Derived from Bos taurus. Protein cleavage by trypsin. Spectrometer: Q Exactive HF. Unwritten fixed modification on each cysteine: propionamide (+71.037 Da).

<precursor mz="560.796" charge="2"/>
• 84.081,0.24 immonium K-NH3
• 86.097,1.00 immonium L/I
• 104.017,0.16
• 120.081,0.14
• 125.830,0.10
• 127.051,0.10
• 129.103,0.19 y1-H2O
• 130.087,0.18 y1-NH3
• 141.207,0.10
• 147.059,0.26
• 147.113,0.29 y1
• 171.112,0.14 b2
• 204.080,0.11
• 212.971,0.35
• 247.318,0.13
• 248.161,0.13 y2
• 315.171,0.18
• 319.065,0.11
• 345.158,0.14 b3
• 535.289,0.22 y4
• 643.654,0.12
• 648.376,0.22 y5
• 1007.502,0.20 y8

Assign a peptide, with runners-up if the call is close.
1) LGCQICLTK, near certain